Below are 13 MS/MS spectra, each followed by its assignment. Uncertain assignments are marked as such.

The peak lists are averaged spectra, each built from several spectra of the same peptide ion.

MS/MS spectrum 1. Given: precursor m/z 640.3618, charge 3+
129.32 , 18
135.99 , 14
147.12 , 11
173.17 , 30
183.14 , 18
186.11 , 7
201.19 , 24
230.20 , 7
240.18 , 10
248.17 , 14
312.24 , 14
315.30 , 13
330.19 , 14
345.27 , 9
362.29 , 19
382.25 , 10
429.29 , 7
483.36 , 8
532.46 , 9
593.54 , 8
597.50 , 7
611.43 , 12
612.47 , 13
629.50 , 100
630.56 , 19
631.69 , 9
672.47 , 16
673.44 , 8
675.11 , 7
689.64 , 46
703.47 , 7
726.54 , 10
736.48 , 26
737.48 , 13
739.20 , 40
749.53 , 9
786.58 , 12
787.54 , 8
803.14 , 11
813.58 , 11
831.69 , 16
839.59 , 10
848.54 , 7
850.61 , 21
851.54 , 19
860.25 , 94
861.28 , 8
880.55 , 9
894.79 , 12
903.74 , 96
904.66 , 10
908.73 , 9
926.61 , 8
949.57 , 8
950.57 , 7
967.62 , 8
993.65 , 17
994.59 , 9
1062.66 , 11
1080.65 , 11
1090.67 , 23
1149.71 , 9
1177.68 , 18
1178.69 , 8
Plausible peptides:
- LSGGQVVREPGPLPGINTK (prob. 0.99)
Modifications: none
Elemental formula: C84H143N25O26
Theoretical neutral mass: 1918.0636 Da
Peak identities: y1 at 147.12, a2 at 173.17, b2-H2O at 183.14, b2 at 201.19, b3-H2O at 240.18, y2 at 248.17, b4 or y6^2+ at 315.30, y3-NH3 at 345.27, y3 at 362.29, y5 at 532.46, y6-H2O at 611.43, y6 at 629.50, y6 iso1 at 630.56, y13^2+ at 689.64, y14^2+ at 739.20, y15^2+ at 803.14, y16^2+ at 831.69, y8 at 839.59, y17^2+ at 860.25, y18^2+ at 903.74, b9 at 926.61, y10 at 993.65, y10 iso1 at 994.59, b11-H2O at 1062.66, b11 at 1080.65, b12 at 1177.68, b12 iso1 at 1178.69

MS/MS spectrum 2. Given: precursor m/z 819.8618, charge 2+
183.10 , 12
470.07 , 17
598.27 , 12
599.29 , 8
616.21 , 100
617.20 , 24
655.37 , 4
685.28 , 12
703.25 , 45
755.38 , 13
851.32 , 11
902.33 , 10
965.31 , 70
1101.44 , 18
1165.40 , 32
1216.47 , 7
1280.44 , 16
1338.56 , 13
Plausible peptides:
- LSTGDSLDM[Oxidation]SPQDEK (prob. 0.90)
Modifications: oxidation on M9
Elemental formula: C65H107N17O30S
Theoretical neutral mass: 1637.7090 Da
Peak identities: b2-H2O at 183.10, y5-H2O at 598.27, y5 at 616.21, y5 iso1 at 617.20, y6-H2O at 685.28, y6 at 703.25, y8 at 965.31, y10 at 1165.40, y11 at 1280.44

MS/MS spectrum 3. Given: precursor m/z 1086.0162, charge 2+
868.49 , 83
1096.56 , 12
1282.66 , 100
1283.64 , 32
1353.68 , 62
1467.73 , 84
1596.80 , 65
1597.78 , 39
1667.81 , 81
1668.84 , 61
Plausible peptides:
- NLYIAENAEVGEYGDGTVTR (prob. 0.90)
Modifications: none
Elemental formula: C93H143N25O35
Theoretical neutral mass: 2170.0178 Da
Peak identities: y8 at 868.49, y12 at 1282.66, y12 iso1 at 1283.64, y13 at 1353.68, y14 at 1467.73, y15 at 1596.80, y15 iso1 at 1597.78, y16 at 1667.81, y16 iso1 at 1668.84

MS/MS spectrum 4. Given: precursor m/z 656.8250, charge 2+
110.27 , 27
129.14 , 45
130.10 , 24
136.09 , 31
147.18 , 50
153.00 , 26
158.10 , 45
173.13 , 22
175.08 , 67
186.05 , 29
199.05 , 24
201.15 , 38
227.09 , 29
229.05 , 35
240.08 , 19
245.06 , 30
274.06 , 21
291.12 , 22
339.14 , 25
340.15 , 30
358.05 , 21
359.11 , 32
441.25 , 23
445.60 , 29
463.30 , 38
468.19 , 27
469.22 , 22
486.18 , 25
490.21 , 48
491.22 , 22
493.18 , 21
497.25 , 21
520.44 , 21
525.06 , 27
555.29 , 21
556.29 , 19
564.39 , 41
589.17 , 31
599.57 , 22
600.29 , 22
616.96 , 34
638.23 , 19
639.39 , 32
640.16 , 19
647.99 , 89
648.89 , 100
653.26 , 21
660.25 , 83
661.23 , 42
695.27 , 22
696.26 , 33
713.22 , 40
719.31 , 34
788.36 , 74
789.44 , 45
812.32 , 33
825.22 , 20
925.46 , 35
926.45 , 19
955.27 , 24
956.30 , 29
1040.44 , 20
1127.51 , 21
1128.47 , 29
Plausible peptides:
- NASDHQAVMALR (prob. 0.99)
Modifications: none
Elemental formula: C53H89N19O18S
Theoretical neutral mass: 1311.6354 Da
Peak identities: a2 at 158.10, y1 at 175.08, b2 at 186.05, a3 at 245.06, y3 at 359.11, y8^2+ at 463.30, y4 at 490.21, y4 iso1 at 491.22, b5 at 525.06, y10^2+ at 564.39, y5 at 589.17, prec-H2O^2+ at 647.99, b6 at 653.26, y6 at 660.25, y6 iso1 at 661.23, y7 at 788.36, y7 iso1 at 789.44, y8 at 925.46, y8 iso1 at 926.45, y9 at 1040.44, y10 at 1127.51

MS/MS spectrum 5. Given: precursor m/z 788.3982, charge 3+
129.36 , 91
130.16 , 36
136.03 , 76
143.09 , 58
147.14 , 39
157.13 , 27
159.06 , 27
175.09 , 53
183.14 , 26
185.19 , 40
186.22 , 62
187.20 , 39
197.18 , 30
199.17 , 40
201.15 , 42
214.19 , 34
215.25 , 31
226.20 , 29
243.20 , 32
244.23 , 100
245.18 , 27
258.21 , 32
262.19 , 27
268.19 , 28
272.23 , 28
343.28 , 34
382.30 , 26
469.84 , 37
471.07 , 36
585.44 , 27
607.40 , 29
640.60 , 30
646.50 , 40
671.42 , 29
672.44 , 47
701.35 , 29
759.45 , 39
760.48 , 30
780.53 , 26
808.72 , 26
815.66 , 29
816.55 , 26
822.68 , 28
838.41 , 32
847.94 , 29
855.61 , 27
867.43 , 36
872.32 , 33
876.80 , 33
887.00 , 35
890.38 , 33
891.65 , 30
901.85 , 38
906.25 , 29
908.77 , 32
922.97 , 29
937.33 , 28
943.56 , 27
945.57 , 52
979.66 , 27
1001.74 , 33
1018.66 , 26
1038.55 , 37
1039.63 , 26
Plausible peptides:
- NVAAGMTGGLAYILDEDDTLVPK (prob. 0.90)
Modifications: none
Elemental formula: C103H167N25O36S
Theoretical neutral mass: 2362.1726 Da
Peak identities: Imm-Y at 136.03, y1 at 147.14, a2 at 186.22, b2-NH3 at 197.18, b2 at 214.19, y2-H2O at 226.20, y2 at 244.23, b3-NH3 at 268.19, y3 at 343.28, y6 at 672.44, b9 at 759.45, y15-H2O^2+ at 822.68, b11 at 943.56, b19-H2O^2+ at 945.57

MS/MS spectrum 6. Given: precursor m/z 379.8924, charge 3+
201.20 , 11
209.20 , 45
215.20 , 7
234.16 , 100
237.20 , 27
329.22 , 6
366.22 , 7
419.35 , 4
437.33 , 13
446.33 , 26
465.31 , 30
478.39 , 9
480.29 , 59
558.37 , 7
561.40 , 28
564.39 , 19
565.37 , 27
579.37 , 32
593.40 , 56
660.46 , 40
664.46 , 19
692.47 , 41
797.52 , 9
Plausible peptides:
- LVGAHVDLVSK (prob. 0.99)
Modifications: none
Elemental formula: C51H88N14O15
Theoretical neutral mass: 1136.6554 Da
Peak identities: y2 at 234.16, y4 at 446.33, b5 at 478.39, y5 at 561.40, y6 at 660.46, a7 at 664.46, b7 at 692.47, y7 at 797.52

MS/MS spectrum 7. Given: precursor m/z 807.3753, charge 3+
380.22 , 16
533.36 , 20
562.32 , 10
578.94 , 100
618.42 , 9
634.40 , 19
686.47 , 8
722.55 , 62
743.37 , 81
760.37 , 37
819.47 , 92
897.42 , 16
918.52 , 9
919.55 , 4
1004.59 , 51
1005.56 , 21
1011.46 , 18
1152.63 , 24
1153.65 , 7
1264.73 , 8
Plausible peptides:
- QYEHSDPGNQLFSVPSTSQGNK (prob. 0.60)
Peak identities: y5 at 533.36, b10^2+ at 578.94, y6 at 634.40, b6-NH3 or b13-H2O^2+ at 743.37, b6 at 760.37, b8-NH3 at 897.42, y10 at 1004.59, y10 iso1 at 1005.56, b9-NH3 at 1011.46, y12 at 1264.73

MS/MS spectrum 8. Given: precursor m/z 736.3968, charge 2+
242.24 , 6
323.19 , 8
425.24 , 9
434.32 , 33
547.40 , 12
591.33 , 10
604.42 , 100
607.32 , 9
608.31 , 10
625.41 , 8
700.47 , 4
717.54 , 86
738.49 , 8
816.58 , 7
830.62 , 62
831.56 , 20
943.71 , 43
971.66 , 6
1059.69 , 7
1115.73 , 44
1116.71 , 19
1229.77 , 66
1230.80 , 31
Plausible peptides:
- NQNGDLLIGITASR (prob. 0.99)
Modifications: none
Elemental formula: C61H106N20O22
Theoretical neutral mass: 1470.7791 Da
Peak identities: y4 at 434.32, y5 at 547.40, y6 at 604.42, b6-NH3 at 625.41, y7-NH3 at 700.47, y7 at 717.54, b7-NH3 at 738.49, y8 at 830.62, y8 iso1 at 831.56, y9 at 943.71, y11 at 1115.73, y11 iso1 at 1116.71, y12 at 1229.77, y12 iso1 at 1230.80

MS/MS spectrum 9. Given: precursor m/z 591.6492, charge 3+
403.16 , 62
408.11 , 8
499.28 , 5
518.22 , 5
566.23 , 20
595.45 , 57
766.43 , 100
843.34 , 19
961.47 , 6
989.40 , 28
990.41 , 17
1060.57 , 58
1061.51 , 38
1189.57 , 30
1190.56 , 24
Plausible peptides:
- QQDVLEFFLHLIDR (prob. 0.90)
Modifications: none
Elemental formula: C82H125N21O23
Theoretical neutral mass: 1771.9257 Da
Peak identities: y3 at 403.16, y4-NH3 at 499.28, b5-H2O at 566.23, y9^2+ at 595.45, y6 at 766.43, b7-NH3 at 843.34, b8-H2O at 989.40, b8-H2O iso1 at 990.41, y8 at 1060.57, y8 iso1 at 1061.51, y9 at 1189.57, y9 iso1 at 1190.56

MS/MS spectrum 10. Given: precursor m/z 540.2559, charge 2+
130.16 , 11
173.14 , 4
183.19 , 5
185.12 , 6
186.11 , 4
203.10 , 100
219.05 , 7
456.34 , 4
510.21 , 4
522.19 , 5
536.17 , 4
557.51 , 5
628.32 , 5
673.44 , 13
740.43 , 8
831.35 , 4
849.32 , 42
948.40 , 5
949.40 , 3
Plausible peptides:
- MVMSGAAPMGK (prob. 0.60)
Peak identities: y1-NH3 at 130.16, a2 at 203.10, y9-H2O at 831.35, y9 at 849.32, y10 at 948.40, y10 iso1 at 949.40

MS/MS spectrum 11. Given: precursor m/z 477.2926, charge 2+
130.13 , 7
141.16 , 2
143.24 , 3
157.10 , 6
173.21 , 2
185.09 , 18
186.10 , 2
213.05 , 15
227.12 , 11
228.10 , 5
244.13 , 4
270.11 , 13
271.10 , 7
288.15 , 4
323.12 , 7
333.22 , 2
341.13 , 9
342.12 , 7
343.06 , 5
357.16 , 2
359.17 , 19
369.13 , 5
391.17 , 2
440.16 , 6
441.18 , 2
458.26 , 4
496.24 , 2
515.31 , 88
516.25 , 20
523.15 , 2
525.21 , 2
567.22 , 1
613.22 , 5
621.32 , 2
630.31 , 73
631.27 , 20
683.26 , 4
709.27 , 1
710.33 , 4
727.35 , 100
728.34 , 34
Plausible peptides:
- LIPDGVAIR (prob. 0.99)
Modifications: none
Elemental formula: C43H76N12O12
Theoretical neutral mass: 952.5706 Da
Peak identities: y1-H2O at 157.10, b2 at 227.12, y2-H2O at 270.11, y2 at 288.15, y3-H2O at 341.13, y3 at 359.17, y4 at 458.26, b5 at 496.24, y5 at 515.31, y5 iso1 at 516.25, y6-NH3 at 613.22, y6 at 630.31, y6 iso1 at 631.27, y7-NH3 at 710.33, y7 at 727.35, y7 iso1 at 728.34

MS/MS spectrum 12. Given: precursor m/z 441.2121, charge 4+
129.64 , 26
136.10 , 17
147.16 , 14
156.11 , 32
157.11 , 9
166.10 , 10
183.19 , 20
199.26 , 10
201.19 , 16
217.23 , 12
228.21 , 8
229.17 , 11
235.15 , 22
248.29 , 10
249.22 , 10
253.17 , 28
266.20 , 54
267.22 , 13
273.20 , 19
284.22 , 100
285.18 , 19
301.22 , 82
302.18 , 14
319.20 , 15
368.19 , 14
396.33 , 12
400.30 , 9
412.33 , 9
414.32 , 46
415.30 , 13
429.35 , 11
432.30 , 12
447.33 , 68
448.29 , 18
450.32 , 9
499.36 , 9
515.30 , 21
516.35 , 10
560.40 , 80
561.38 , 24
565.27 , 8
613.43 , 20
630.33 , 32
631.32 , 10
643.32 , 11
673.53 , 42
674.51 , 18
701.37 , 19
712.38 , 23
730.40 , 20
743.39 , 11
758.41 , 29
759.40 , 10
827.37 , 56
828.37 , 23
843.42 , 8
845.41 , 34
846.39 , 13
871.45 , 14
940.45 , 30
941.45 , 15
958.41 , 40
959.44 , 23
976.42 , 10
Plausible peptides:
- LDFDHDAGSMIIYHK (prob. 0.99)
Modifications: none
Elemental formula: C79H116N20O24S
Theoretical neutral mass: 1760.8192 Da
Peak identities: Imm-Y at 136.10, y1 at 147.16, a2 at 201.19, b2 at 229.17, y2-H2O at 266.20, y2 at 284.22, y3 at 447.33, y3 iso1 at 448.29, y4 at 560.40, y4 iso1 at 561.38, y5 at 673.53, y5 iso1 at 674.51, b6 at 743.39, b8 at 871.45, b9-H2O at 940.45, b9-H2O iso1 at 941.45, b9 at 958.41, b9 iso1 at 959.44

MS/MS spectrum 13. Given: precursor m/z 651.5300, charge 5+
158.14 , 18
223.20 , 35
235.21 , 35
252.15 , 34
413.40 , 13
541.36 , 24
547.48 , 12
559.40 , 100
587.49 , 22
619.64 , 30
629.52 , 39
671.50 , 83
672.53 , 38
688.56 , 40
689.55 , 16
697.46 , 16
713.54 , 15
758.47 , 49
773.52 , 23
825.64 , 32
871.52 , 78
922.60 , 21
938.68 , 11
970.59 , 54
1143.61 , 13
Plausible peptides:
- LHPPGPLLLPHYSTADC[Carbamidomethyl]QIDGYHIPANTR (prob. 0.60)
Peak identities: y1-NH3 at 158.14, a2 or b4^2+ at 223.20, b8^2+ at 413.40, y5-NH3 at 541.36, y6 at 671.50, y6 iso1 at 672.53, b8 at 825.64, b9 at 938.68, y10 at 1143.61

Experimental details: Derived from Zea mays. Dissociation method: HCD. Low-resolution MS/MS; allow 0.5 m/z on fragment masses.